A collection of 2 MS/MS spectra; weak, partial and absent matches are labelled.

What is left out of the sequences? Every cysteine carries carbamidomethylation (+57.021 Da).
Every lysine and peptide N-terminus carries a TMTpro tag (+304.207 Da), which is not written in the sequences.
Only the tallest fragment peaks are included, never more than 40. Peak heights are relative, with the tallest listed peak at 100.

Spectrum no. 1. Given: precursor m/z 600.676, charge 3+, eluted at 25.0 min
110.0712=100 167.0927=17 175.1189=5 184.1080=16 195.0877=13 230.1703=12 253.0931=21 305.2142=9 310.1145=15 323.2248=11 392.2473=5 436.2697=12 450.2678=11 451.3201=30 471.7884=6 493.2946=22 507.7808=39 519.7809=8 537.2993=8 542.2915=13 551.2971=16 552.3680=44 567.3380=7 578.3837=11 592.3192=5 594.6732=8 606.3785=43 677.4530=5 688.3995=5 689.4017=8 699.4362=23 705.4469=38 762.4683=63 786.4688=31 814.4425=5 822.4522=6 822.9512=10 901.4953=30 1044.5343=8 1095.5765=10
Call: STLVGHDSFTK
Conf.: 75%
Alternative assignments: something else (confidence 25%)
Precursor neutral mass: 1799.006 Da
Peak identities: 110.0712: H immonium | 167.0927: internal GH-CO | 195.0877: internal GH | 253.0931: internal HD | 305.2142: tag ion | 310.1145: internal GHD | 392.2473: b1 | 450.2678: b6++ | 451.3201: y1 | 493.2946: b2 | 507.7808: b7++ | 519.7809: y6++ | 542.2915: b8-H2O++ | 551.2971: b8++ | 552.3680: y2 | 578.3837: a3 | 594.6732: p-H2O+++ | 606.3785: b3 | 677.4530: a4 | 699.4362: y3 | 705.4469: b4 | 762.4683: b5 | 786.4688: y4 | 901.4953: y5 | 1095.5765: y7

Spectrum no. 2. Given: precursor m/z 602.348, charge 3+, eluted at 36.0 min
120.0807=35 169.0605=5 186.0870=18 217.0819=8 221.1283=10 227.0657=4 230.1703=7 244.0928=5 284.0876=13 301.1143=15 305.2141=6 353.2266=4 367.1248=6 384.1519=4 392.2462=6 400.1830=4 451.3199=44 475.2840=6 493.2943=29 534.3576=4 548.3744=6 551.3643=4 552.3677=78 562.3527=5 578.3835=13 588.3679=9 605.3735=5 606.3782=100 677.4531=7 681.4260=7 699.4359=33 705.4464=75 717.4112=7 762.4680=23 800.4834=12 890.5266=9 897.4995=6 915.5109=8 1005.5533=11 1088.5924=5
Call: STLVGQDTFTK
Conf.: 75%
Alternative assignments: something else (confidence 25%)
Precursor neutral mass: 1804.022 Da
Peak identities: 120.0807: F immonium | 186.0870: internal GQ | 217.0819: internal DT | 244.0928: internal QD | 301.1143: internal GQD | 305.2141: tag ion | 392.2462: b1 | 400.1830: internal VGQD | 451.3199: y1 | 475.2840: b2-H2O | 493.2943: b2 | 534.3576: y2-H2O | 552.3677: y2 | 578.3835: a3 | 588.3679: b3-H2O | 606.3782: b3 | 677.4531: a4 | 681.4260: y3-H2O | 699.4359: y3 | 705.4464: b4 | 762.4680: b5 | 800.4834: y4 | 890.5266: b6 | 897.4995: y5-H2O | 915.5109: y5 | 1005.5533: b7 | 1088.5924: b8-H2O

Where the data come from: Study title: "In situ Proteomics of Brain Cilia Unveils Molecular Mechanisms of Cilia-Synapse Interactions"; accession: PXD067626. Taxonomy: Mus musculus. Sample conditions: extract: streptavidin-enriched biotinylated proteins; fraction: fraction 6. The digesting enzyme was trypsin. Fragmentation was done with HCD.